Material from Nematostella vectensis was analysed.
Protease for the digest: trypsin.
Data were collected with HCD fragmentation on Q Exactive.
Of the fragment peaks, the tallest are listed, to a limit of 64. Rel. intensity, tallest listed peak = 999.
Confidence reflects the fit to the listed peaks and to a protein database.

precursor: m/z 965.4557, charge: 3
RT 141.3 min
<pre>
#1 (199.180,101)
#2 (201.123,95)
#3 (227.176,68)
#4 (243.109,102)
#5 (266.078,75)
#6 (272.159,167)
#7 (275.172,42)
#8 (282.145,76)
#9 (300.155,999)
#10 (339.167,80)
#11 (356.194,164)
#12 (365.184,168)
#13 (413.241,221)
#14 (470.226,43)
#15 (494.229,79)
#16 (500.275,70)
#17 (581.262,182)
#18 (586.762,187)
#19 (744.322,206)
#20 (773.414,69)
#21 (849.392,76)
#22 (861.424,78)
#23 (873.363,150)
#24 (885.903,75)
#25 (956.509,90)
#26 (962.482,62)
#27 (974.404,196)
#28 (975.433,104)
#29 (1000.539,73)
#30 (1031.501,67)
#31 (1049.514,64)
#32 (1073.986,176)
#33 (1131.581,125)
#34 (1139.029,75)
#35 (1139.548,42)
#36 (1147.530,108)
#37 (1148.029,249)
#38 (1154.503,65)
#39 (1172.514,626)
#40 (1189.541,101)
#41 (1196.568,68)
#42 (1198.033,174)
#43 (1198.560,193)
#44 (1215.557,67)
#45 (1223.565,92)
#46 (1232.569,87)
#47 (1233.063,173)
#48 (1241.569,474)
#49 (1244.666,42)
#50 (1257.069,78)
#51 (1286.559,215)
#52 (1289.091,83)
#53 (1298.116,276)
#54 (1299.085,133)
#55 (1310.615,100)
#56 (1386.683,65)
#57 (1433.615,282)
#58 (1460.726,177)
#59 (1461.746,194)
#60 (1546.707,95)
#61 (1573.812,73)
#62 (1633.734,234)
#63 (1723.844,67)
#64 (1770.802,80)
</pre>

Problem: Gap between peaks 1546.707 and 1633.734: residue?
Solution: Gap of 87.027 observed, consistent with residue mass 87.032 for serine (S).

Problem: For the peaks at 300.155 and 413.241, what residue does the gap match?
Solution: A gap of 113.086 fits leucine or isoleucine (L/I), residue mass 113.084.

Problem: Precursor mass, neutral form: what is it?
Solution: Using (m/z − 1.00728) × 3, the mass is 2893.345 Da.

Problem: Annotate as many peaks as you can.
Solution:
mz,ion
300.16,b3
1172.51,y10
1241.57,y22++
1433.62,y12
1298.12,y23++
1148.03,y20++ iso1
1633.73,y14
413.24,b4
1286.56,y11
744.32,y6
974.40,y8
1461.75,b14
586.76,y10++
581.26,y5
1073.99,y19++
1198.03,y21++
1233.06,y22-NH3++
365.18,y3
272.16,a3
873.36,y7
1147.53,y20++
1189.54,y21-NH3++
199.18,IL-CO internal
1546.71,y13
201.12,LS internal
1232.57,y22-H2O++
1289.09,y23-H2O++
1770.80,y15
494.23,y4
1257.07,b23-NH3++
282.15,b3-H2O
1139.03,y20-NH3++
885.90,y15++
500.28,b5
227.18,IL internal
1154.50,y10-H2O

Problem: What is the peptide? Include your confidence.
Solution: DAILSTFGTAFHSIFNPTTEYSESMK (confidence 99%)

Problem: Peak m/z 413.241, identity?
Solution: Identity of m/z 413.241: b4 - the first 4 residues (DAIL), charge 1+.

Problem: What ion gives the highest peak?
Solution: m/z 300.155 represents b3, namely the first 3 residues (DAI), charge 1+.